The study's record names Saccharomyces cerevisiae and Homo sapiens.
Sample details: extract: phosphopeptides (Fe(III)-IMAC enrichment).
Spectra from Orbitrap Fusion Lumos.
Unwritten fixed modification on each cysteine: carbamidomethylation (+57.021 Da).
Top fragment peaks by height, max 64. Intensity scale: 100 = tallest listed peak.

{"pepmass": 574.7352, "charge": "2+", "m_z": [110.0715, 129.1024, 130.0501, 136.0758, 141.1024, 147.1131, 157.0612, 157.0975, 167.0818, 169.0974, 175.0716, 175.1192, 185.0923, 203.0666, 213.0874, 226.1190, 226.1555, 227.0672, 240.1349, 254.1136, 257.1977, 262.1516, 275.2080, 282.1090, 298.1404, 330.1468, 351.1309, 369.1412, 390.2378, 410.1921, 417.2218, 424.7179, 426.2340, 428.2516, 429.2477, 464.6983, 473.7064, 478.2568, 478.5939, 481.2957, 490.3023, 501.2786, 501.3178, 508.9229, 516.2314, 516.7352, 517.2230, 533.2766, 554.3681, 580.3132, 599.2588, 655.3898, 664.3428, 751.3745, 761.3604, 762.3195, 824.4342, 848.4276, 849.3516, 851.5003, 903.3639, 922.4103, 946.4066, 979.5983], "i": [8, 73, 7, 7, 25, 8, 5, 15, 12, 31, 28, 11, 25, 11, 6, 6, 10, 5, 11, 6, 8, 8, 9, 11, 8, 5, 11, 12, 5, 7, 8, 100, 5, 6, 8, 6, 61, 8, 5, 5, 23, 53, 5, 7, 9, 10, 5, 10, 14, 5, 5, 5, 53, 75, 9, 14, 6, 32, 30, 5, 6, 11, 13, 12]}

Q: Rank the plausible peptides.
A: DSPSYGS[Phospho]LSR (85%) or DSPSYGSLS[Phospho]R (10%)

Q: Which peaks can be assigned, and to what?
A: Y immonium at 136.08 | int(SP-CO) at 157.10 | int(SP-H2O) at 167.08 | a2 at 175.07 | y1 at 175.12 | int(SP) at 185.09 | b2 at 203.07 | y2 at 262.15 | b3-H2O at 282.11 | b4-H2O at 369.14 | y8-H3PO4 2+ at 424.72 | y8-H2O 2+ at 464.70 | y8 2+ at 473.71 | y5-H3PO4 at 501.28 | y9 2+ at 517.22 | y5 at 599.26 | y6-H3PO4 at 664.34 | y7-H3PO4 at 751.37 | y6 at 762.32 | y8-H3PO4 at 848.43 | y7 at 849.35 | y8 at 946.41

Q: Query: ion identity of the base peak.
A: Peak at m/z 424.7179, assigned y8-H3PO4 2+: the last 8 residues (PSYGSLSR), charge 2+ after loss of phosphoric acid.

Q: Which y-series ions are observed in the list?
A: y1, y2, y5, y6, y7, y8 and y9.